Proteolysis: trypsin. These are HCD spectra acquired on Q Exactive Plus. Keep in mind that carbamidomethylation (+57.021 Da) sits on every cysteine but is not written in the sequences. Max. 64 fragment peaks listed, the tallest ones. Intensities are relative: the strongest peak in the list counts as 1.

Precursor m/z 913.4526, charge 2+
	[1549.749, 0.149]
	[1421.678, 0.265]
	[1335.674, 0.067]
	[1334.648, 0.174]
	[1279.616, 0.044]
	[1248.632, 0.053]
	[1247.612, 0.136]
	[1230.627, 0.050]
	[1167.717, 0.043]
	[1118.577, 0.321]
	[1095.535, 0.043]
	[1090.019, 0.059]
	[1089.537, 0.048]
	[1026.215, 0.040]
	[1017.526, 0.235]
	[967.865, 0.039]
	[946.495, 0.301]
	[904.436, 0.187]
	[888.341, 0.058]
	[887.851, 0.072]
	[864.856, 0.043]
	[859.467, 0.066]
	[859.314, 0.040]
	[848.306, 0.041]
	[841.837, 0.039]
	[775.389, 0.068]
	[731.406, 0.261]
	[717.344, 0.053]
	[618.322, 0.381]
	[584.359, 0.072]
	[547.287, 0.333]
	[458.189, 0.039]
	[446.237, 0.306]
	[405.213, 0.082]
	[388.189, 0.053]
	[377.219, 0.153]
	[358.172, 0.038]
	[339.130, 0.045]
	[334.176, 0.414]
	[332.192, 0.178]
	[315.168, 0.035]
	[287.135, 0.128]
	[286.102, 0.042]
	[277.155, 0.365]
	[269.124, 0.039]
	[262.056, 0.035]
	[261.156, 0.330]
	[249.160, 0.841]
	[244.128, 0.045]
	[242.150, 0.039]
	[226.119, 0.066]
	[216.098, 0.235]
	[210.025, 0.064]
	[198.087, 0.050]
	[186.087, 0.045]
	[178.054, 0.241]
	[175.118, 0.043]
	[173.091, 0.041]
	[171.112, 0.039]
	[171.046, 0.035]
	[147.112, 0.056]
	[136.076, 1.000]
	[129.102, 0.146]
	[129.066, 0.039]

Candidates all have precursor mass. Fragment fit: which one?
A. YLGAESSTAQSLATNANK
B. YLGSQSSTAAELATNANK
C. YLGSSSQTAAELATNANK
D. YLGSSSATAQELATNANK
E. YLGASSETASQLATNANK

It's E: YLGASSETASQLATNANK.

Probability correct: 0.99
Peak assignments: 136.076 [imm. Y] | 249.160 [a_2] | 334.176 [b_3] | 618.322 [y_6] | 277.155 [b_2] | 547.287 [y_5] | 261.156 [y_2] | 1118.577 [y_11] | 446.237 [y_4] | 946.495 [y_9] | 1421.678 [y_14] | 731.406 [y_7] | 216.098 [SQ internal] | 1017.526 [y_10] | 904.436 [prec-H2O^2+] | 332.192 [y_3] | 1334.648 [y_13] | 377.219 [a_4] | 1549.749 [y_16] | 129.102 [y_1-H2O] | 1247.612 [y_12] | 287.135 [ASQ internal] | 405.213 [b_4] | 859.467 [y_8] | 147.112 [y_1] | 198.087 [SQ-H2O internal] | 244.128 [y_2-NH3] | 186.087 [NA internal] | 1279.616 [b_13] | 173.091 [TA internal] | 129.066 [GA internal] | 171.112 [LG internal] | 242.150 [QL internal] | 269.124 [ASQ-H2O internal] | 358.172 [ATNA internal] | 315.168 [y_3-NH3]